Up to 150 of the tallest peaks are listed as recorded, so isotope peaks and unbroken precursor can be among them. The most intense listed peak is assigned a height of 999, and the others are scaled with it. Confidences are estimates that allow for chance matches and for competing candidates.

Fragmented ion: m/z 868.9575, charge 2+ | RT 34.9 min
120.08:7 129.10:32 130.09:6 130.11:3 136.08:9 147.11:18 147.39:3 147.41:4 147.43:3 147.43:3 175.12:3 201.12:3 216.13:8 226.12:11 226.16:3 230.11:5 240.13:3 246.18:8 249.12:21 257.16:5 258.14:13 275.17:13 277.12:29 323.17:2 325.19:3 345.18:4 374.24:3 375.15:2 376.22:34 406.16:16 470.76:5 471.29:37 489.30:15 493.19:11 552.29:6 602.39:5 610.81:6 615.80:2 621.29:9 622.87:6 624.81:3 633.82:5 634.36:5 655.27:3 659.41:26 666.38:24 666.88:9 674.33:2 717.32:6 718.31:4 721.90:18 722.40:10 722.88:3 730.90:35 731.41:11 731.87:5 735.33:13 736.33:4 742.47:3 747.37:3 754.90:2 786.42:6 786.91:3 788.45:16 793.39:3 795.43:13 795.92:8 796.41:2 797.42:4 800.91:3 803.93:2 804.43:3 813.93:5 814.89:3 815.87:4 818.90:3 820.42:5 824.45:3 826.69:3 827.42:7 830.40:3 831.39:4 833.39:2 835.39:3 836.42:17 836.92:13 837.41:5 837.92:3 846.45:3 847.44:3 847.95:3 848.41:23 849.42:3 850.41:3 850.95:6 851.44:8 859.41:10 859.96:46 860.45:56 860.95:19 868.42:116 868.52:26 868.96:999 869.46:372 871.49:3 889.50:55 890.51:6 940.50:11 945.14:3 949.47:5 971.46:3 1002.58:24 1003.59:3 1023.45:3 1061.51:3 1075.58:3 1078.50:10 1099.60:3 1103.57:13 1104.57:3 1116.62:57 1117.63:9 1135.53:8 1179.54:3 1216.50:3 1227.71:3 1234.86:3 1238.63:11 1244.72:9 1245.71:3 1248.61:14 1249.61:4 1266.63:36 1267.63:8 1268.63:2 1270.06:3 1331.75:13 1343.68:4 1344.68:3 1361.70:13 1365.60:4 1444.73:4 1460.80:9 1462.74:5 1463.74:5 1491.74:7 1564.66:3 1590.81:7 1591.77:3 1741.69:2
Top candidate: FEESKNITEGLLTQK
Reliability: 99%
Modified residues: none; Intensity explained: 82%; Bond coverage: 14 of 14; Order not fixed by the main ion series: none
Annotated peaks: prec++ = 868.96 | prec++ iso1 = 869.46 | y10+ = 1116.62 | prec-NH3++ = 860.45 | y8+ = 889.50 | prec-H2O++ = 859.96 | y4-H2O+ = 471.29 | y13++ = 730.90 | y3+ = 376.22 | y1-H2O+ = 129.10 | b2+ = 277.12 | y6+ = 659.41 | y9+ = 1002.58 | y12++ = 666.38 | b7+ = 848.41 | a2+ = 249.12 | prec-NH3++ iso1 = 860.95 | y1+ = 147.11 | y13-H2O++ = 721.90 | y7+ = 788.45 | b3+ = 406.16 | y4+ = 489.30 | b11+ = 1248.61 | y2-NH3+ = 258.14 | b6+ = 735.33 | y14++ = 795.43 | y12+ = 1331.75 | b12+ = 1361.70 | y2+ = 275.17 | b4+ = 493.19 | y13++ iso1 = 731.41 | b9+ = 1078.50 | y13-H2O++ iso1 = 722.40 | y13+ = 1460.80 | y11+ = 1244.72 | y10+ iso1 = 1117.63 | b5+ = 621.29 | y12++ iso1 = 666.88 | int. SK = 216.13 | b10+ = 1135.53 | y14++ iso1 = 795.92 | imm(F) = 120.08 | b14+ = 1590.81 | b6-H2O+ = 717.32 | y14-H2O++ = 786.42 | y1-NH3+ = 130.09 | y8+ iso1 = 890.51 | y11++ = 622.87 | y2-H2O+ = 257.16 | b13+ = 1462.74 | b13++ = 731.87 | a7+ = 820.42 | int. TQ = 230.11 | y5+ = 602.39 | b13+ iso1 = 1463.74 | b8+ = 949.47 | b13-H2O+ = 1444.73 | int. ESK = 345.18 | b6-NH3+ = 718.31 | b7-NH3+ = 831.39 | b6+ iso1 = 736.33 | b11+ iso1 = 1249.61 | b12-H2O+ = 1343.68 | b11++ = 624.81 | y8-H2O+ = 871.49 | b7-H2O+ = 830.40 | b7+ iso1 = 849.42 | y9+ iso1 = 1003.59 | b12-H2O+ iso1 = 1344.68 | y1-H2O+ iso1 = 130.11 | y10-NH3+ = 1099.60 | b11-H2O++ = 615.80

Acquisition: These are HCD spectra. Material: synthetic peptides.